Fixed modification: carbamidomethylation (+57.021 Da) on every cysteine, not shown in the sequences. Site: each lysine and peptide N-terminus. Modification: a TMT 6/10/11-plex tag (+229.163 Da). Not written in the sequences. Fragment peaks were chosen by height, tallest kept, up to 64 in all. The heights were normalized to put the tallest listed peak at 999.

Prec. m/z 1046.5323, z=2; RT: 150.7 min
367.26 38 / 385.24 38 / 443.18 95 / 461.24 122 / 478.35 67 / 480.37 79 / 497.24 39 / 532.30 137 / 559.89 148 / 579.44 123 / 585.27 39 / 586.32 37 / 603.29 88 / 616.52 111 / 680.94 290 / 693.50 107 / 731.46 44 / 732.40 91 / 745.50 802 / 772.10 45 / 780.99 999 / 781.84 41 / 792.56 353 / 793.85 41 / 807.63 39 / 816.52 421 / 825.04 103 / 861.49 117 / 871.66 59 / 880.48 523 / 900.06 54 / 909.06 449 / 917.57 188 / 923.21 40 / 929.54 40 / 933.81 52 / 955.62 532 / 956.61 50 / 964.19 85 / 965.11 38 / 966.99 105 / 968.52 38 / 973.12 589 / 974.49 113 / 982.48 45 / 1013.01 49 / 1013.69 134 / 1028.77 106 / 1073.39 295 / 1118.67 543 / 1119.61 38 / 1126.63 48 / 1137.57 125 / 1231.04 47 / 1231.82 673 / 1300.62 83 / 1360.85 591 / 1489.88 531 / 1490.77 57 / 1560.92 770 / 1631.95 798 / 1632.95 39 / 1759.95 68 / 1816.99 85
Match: HLVNVYYLEEAAQGQE [firm, 99%]
Elemental formula: C91[13C]4H143N22[15N]O30; Error: +1.2 ppm; Source protein: RE1-silencing transcription factor (REST, Q13127); Position in protein: 1082-1097; Observed mass: 2091.050 Da; Stretches of unproven order: none
Annotated peaks: 461.24 [y4], 532.30 [y5], 603.29 [y6], 732.40 [y7], 861.49 [y8], 974.49 [y9], 1137.57 [y10], 1300.62 [y11], 367.26 [b1], 480.37 [b2], 579.44 [b3], 693.50 [b4], 792.56 [b5], 955.62 [b6], 1118.67 [b7], 1231.82 [b8], 616.52 [b8++], 1360.85 [b9], 680.94 [b9++], 1489.88 [b10], 745.50 [b10++], 1560.92 [b11], 780.99 [b11++], 1631.95 [b12], 816.52 [b12++], 1759.95 [b13], 880.48 [b13++], 1816.99 [b14], 909.06 [b14++], 973.12 [b15++], 443.18 [y4-H2O], 585.27 [y6-H2O], 964.19 [b15-H2O++], 1490.77 [b10 13C], 1632.95 [b12 13C]

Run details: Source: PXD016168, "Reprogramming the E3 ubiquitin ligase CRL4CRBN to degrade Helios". Organism: Homo sapiens. Sample details: run type: fraction series; strain: Jurkat; material: cells; health: T-cell acute lymphoblastic leukemia cell line; time: 4 hours; tmt channels: vehicle (DMSO) x3, ALV1 1 µM, ALV2 1 µM; fraction: 14. The protease here was trypsin. Spectra from Orbitrap Fusion Lumos, fragmentation method CID. Low-resolution MS/MS; allow 0.5 m/z on fragment masses.